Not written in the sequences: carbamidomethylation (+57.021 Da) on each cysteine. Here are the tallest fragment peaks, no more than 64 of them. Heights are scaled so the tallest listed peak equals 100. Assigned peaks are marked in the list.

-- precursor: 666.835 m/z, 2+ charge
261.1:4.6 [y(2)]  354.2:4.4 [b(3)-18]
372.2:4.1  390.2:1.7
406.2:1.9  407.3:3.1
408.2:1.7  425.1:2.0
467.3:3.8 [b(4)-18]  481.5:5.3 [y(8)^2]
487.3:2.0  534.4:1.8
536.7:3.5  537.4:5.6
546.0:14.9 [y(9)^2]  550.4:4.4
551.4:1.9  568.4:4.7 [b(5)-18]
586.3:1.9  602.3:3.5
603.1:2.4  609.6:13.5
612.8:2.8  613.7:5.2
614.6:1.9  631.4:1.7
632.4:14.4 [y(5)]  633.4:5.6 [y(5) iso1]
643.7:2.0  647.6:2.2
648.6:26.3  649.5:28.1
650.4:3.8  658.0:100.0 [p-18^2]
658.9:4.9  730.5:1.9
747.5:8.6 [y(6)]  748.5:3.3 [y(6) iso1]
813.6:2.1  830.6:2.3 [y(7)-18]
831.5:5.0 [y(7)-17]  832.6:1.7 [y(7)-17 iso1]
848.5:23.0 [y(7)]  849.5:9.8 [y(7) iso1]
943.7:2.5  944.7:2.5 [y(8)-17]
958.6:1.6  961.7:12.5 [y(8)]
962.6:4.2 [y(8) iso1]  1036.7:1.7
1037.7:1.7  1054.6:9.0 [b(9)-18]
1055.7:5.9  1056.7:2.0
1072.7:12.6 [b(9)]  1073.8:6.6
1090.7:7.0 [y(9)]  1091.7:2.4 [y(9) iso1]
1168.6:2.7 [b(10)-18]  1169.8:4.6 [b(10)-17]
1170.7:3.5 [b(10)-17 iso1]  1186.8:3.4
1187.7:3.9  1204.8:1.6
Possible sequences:
1. EIELTDNKQ[+0.9840]NK, 90%
Mods: deamidation on Q9
Elemental formula: C55H93N15O23
Calculated monoisotopic mass: 1331.6569 Da
Intensity explained: 62%
Backbone bonds with an ion: 6 of 10
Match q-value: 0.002
Source protein: P60 surface lipoprotein (TS59_0011, A0AAE2JT50)
Neutral mass: 1331.655 Da

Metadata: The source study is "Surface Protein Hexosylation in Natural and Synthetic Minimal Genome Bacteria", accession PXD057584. Organisms in this study: Mycoplasmoides genitalium G37 and Mycoplasma mycoides subsp. capri str. GM12. The study tests whether the surface protein hexosylation system, which uses hexoses cleaved from exogenous oligosaccharides, is conserved in minimal-genome mycoplasmas, including the synthetic minimal bacterium JCVI-Syn3A. Membrane-enriched proteins were digested and analysed by LC-MS/MS to find hexosylated peptides and sites. The sample: strain: JCVI-Syn3A; material: membrane-enriched cell fraction; genotype: synthetic minimal genome; medium: SP4 medium with 3 mg/mL maltose; time: stationary phase; extract: trypsin/Lys-C digest, C18 cleanup. Proteolytic enzyme: trypsin. The data come from LTQ Orbitrap Velos Pro. MS2 resolution: low (0.5 m/z tolerance).